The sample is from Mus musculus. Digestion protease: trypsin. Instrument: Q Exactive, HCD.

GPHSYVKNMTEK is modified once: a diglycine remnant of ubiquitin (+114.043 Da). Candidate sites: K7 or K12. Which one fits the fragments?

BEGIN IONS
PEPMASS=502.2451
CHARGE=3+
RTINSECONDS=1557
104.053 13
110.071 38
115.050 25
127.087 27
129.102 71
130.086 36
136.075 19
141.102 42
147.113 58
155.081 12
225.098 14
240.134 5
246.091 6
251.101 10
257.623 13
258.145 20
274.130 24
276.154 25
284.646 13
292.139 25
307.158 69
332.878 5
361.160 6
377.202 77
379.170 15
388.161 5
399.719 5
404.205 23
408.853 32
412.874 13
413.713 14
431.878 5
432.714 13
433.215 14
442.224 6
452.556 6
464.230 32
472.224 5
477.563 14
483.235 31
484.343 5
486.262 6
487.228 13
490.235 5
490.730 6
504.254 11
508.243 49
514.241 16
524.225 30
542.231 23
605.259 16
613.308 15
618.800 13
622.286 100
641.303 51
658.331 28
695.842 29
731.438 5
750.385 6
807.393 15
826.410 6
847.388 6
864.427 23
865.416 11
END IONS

Modification site K7, peptide GPHSYVK(+114.04)NMTEK. When tested against y(1) at 147.113, y(3) at 377.202 and y(4) at 508.243, the placement at K7 holds and the placement at K12 does not.

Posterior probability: 99%
Fragment assignments: {"Imm-M": 104.053, "Imm-H": 110.071, "a(2)": 127.087, "y(1)-H2O": 129.102, "y(1)-NH3": 130.086, "Imm-Y": 136.075, "y(1)": 147.113, "b(2)": 155.081, "HS internal": 225.098, "NM internal": 246.091, "SY internal": 251.101, "y(2)-H2O": 258.145, "b(3)-H2O": 274.130, "y(2)": 276.154, "b(3)": 292.139, "b(4)-H2O": 361.160, "y(3)": 377.202, "b(4)": 379.170, "HSY internal": 388.161, "y(6)++": 432.714, "b(7)-H2O++": 433.215, "b(7)++": 442.224, "y(11)+++": 483.235, "HSYV internal": 487.228, "y(4)-H2O": 490.235, "b(8)-NH3++": 490.730, "y(4)": 508.243, "a(5)": 514.241, "b(5)-H2O": 524.225, "b(5)": 542.231, "y(5)-NH3": 605.259, "a(6)": 613.308, "y(5)": 622.286, "b(6)": 641.303, "y(6)-NH3": 847.388, "y(6)": 864.427}